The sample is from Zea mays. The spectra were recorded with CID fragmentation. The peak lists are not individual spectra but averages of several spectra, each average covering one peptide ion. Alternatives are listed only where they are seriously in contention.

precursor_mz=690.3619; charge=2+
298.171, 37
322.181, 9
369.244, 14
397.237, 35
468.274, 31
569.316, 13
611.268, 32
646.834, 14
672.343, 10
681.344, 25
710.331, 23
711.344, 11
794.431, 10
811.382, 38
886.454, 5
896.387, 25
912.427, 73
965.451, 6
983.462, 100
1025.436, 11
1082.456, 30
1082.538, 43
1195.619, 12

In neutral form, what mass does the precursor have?
Mass (neutral) 1378.709 Da, computed as (m/z − 1.00728) × 2.

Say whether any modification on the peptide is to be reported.
No modifications to list.

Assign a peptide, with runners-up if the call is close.
SPIVATTVSSDRF
Confidence: 99%

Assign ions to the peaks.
{"y9": 983.462, "y8": 912.427, "y10": 1082.538, "y7": 811.382, "b3": 298.171, "b4": 397.237, "y5": 611.268, "b5": 468.274, "precursor-H2O^2+": 681.344, "y6": 710.331, "a4": 369.244, "y12^2+": 646.834, "b6": 569.316, "y11": 1195.619, "y6 isotope": 711.344, "y2": 322.181, "y9-H2O": 965.451}

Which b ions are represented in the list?
b3, b4, b5 and b6.

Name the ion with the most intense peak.
m/z 983.462, ion y9, the last 9 residues (ATTVSSDRF), charge 1+.